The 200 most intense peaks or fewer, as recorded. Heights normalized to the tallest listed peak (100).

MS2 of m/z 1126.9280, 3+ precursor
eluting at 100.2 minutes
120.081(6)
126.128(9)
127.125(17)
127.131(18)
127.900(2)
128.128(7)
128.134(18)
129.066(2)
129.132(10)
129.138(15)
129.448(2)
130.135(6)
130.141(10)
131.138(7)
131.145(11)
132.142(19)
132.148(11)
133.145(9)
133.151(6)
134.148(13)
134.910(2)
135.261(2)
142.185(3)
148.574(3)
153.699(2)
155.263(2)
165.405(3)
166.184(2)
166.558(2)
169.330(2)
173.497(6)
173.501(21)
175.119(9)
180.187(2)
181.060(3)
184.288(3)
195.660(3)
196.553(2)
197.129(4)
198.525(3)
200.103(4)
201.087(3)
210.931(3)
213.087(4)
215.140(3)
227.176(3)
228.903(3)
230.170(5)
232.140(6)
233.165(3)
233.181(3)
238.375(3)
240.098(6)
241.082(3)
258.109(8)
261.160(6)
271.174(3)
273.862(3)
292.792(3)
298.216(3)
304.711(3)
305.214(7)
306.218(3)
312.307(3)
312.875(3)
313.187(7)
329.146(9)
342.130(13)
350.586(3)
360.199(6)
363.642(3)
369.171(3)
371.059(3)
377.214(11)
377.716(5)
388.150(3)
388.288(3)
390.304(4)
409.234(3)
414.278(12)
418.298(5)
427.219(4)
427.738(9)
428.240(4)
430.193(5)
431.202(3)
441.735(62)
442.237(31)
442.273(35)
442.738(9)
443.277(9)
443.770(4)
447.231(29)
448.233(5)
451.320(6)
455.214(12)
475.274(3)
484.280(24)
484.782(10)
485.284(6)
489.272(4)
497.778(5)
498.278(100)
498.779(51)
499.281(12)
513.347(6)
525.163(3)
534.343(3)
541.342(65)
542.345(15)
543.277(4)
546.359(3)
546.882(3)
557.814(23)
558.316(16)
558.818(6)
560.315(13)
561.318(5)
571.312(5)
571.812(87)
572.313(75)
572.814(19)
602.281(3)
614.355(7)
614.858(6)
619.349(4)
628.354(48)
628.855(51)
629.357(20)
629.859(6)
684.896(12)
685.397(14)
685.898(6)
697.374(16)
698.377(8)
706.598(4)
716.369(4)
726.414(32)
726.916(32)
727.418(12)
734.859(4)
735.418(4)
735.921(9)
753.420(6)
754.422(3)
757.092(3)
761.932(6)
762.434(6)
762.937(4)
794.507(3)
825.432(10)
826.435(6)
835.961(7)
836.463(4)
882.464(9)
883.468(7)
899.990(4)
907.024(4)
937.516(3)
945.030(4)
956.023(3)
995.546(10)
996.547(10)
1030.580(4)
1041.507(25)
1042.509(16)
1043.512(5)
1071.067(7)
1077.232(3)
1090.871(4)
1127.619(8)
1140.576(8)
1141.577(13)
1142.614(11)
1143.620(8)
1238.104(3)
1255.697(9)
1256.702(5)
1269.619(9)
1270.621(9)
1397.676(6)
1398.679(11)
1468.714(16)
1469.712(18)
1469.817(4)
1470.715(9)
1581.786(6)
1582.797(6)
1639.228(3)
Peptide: (+304.21)-HVPDEIFLLTAEQIAQEVSEQHLSQGR [firm, 99%]
Monoisotopic mass: 3377.7540 Da; Error: +2.4 ppm; Explained intensity: 79%; Backbone bonds with an ion: 22 of 26; Residues the ladder does not order: P3-D4, A11-Q13, S19-E20
Assignments: 120.081 immonium F; 126.128 reporter; 127.125 reporter; 127.131 reporter; 128.128 reporter; 128.134 reporter; 129.132 reporter; 129.138 reporter; 130.135 reporter; 130.141 reporter; 131.138 reporter; 131.145 reporter; 132.142 reporter; 132.148 reporter; 133.145 reporter; 133.151 reporter; 134.148 reporter; 175.119 y1+; 197.129 int(VP); 200.103 int(AQ); 201.087 int(AE); 213.087 int(PD); 215.140 int(LT); 227.176 int(LL); 232.140 y2+; 233.165 int(IF-CO); 240.098 int(EQ-H2O); 258.109 int(EQ); 261.160 int(IF); 271.174 b2++; 305.214 tag ion; 306.218 tag ion iso1; 313.187 int(QIA); 329.146 int(AEQ); 342.130 int(PDE); 360.199 y3+; 377.214 b4++; 377.716 b4++ iso1; 414.278 a1+; 430.193 int(TAEQ); 441.735 b5++; 442.237 b5++ iso1; 442.273 b1+; 442.738 b5++ iso2; 443.277 b1+ iso1; 447.231 y4+; 448.233 y4+ iso1; 455.214 int(PDEI); 489.272 b6-H2O++; 498.278 b6++; 498.779 b6++ iso1; 499.281 b6++ iso2; 513.347 a2+; 541.342 b2+; 542.345 b2+ iso1; 560.315 y5+; 561.318 y5+ iso1; 571.812 b7++; 572.313 b7++ iso1; 572.814 b7++ iso2; 602.281 int(PDEIF); 619.349 b8-H2O++; 628.354 b8++; 628.855 b8++ iso1; 629.357 b8++ iso2; 629.859 b8++ iso3; 684.896 b9++; 685.397 b9++ iso1; 685.898 b9++ iso2; 697.374 y6+; 698.377 y6+ iso1; 726.414 b10-H2O++; 726.916 b10-H2O++ iso1; 727.418 b10-H2O++ iso2; 734.859 y13++; 735.418 b10++; 753.420 b4+; 754.422 b4+ iso1; 761.932 b11-H2O++; 762.434 b11-H2O++ iso1; 762.937 b11-H2O++ iso2; 825.432 y7+; 826.435 y7+ iso1; 882.464 b5+; 883.468 b5+ iso1; 956.023 b14++; 995.546 b6+; 996.547 b6+ iso1; 1041.507 y9+; 1042.509 y9+ iso1; 1043.512 y9+ iso2; 1140.576 y10+; 1142.614 b7+; 1143.620 b7+ iso1; 1255.697 b8+; 1256.702 b8+ iso1; 1269.619 y11+; 1270.621 y11+ iso1; 1397.676 y12+; 1468.714 y13+; 1469.712 y13+ iso1; 1470.715 y13+ iso2; 1581.786 y14+; 1582.797 y14+ iso1

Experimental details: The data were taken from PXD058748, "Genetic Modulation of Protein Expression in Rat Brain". The analysed material came from Rattus norvegicus. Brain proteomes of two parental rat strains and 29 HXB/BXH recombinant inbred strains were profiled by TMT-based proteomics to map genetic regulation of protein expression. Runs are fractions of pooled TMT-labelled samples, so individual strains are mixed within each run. enzyme=trypsin. Measured on Orbitrap Fusion (HCD).